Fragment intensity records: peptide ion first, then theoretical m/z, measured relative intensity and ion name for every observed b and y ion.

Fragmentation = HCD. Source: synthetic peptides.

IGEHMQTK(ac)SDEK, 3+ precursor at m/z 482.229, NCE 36
147.11[100] <y1>; 276.16[69] <y2>; 391.18[12] <y3>; 437.21[10] <b4>; 478.21[50] <y4>; 568.25[7] <b5>; 573.27[49] <y9++>; 648.32[31] <y5>; 666.30[26] <y11++>; 749.37[34] <y6>;
877.43[25] <y7>; 1008.47[54] <y8>

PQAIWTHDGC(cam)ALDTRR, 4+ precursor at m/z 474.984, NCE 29
175.12[7] <y1>; 216.64[58] <y3++>; 226.12[16] <b2>; 297.16[8] <b3>; 400.86[15] <y10+++>; 410.24[5] <b4>; 417.72[2] <b7++>; 432.27[4] <y3>; 434.54[6] <y11+++>; 446.23[2] <y7++>;
474.74[38] <y8++>; 475.23[100] <b8++>; 496.57[16] <y12+++>; 532.25[28] <y9++>; 534.26[7] <y13+++>; 547.29[2] <y4>; 557.94[20] <y14+++>; 583.76[2] <b10++>; 596.32[2] <b5>; 600.63[3] <y15+++>;
600.78[27] <y10++>; 651.30[25] <y11++>; 675.82[1] <b12++>; 697.37[1] <b6>; 733.33[7] <b13++>; 744.34[26] <y12++>; 800.89[7] <y13++>; 836.40[2] <y14++>; 948.47[1] <y8>

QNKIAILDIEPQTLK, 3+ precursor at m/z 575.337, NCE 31
147.11[5] <y1>; 260.20[3] <y2>; 293.68[12] <y5++>; 334.71[2] <b6++>; 361.24[10] <y3>; 371.20[3] <b3>; 391.25[2] <b7++>; 414.74[2] <y7++>; 448.76[7] <b8++>; 484.29[5] <b4>;
489.30[4] <y4>; 555.32[8] <b5>; 586.36[100] <y5>; 668.41[30] <b6>; 715.40[33] <y6>; 781.49[5] <b7>; 828.48[19] <y7>; 896.52[31] <b8>; 943.51[33] <y8>; 1009.60[3] <b9>;
1056.59[6] <y9>

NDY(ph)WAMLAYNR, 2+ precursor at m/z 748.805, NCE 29
175.12[10] <y1>; 230.08[31] <b2>; 289.16[14] <y2>; 452.23[39] <y3>; 473.11[63] <b3>; 523.26[81] <y4>; 636.35[69] <y5>; 659.19[16] <b4>; 730.22[22] <b5>; 767.39[89] <y6>;
838.42[100] <y7>; 861.26[6] <b6>; 974.35[3] <b7>; 1024.50[77] <y8>; 1267.53[32] <y9>

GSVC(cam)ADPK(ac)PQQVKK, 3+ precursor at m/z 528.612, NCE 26
145.06[4] <b2>; 147.11[5] <y1>; 244.13[3] <b3>; 364.23[5] <y6++>; 404.16[2] <b4>; 497.81[75] <y8++>; 555.32[14] <y9++>; 590.22[4] <b6>; 590.84[33] <y10++>; 670.85[100] <y11++>;
720.39[25] <y12++>; 727.45[28] <y6>; 994.60[13] <y8>; 1109.63[2] <y9>

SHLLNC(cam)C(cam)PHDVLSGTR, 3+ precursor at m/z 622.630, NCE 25
175.12[3] <y1>; 225.10[61] <b2>; 338.18[33] <b3>; 420.22[4] <y4>; 451.27[6] <b4>; 491.26[7] <y9++>; 533.30[5] <y5>; 560.24[4] <b9++>; 565.31[2] <b5>; 571.27[3] <y10++>;
617.76[7] <b10++>; 632.37[5] <y6>; 651.29[10] <y11++>; 667.29[5] <b11++>; 708.31[36] <y12++>; 723.83[1] <b12++>; 725.34[2] <b6>; 747.40[7] <y7>; 764.85[69] <y13++>; 821.40[100] <y14++>;
884.46[3] <y8>; 885.37[1] <b7>; 981.51[11] <y9>; 1141.54[1] <y10>

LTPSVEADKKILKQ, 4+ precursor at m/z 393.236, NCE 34
147.08[100] <y1>; 215.14[94] <b2>; 275.17[90] <y2>; 315.22[8] <y5++>; 379.27[49] <y6++>; 388.26[39] <y3>; 399.22[6] <b4>; 436.78[12] <y7++>; 452.60[24] <y12+++>; 472.30[29] <y8++>;
501.34[27] <y4>; 536.82[35] <y9++>; 586.36[16] <y10++>; 629.43[31] <y5>; 629.87[33] <y11++>; 757.53[12] <y6>; 872.56[10] <y7>; 943.59[10] <y8>; 1072.64[12] <y9>

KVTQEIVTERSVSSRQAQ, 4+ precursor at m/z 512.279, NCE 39
147.08[15] <y1>; 218.11[5] <y2>; 228.17[5] <b2>; 293.66[2] <b5++>; 329.22[5] <b3>; 457.28[7] <b4>; 502.27[4] <y4>; 509.77[12] <y9++>; 573.30[4] <y15+++>; 574.29[11] <y10++>;
586.32[37] <b5>; 589.31[5] <y5>; 610.33[9] <b16+++>; 624.82[85] <y11++>; 674.35[100] <y12++>; 676.34[14] <y6>; 699.40[12] <b6>; 730.89[11] <y13++>; 775.41[4] <y7>; 795.42[3] <y14++>;
862.44[9] <y8>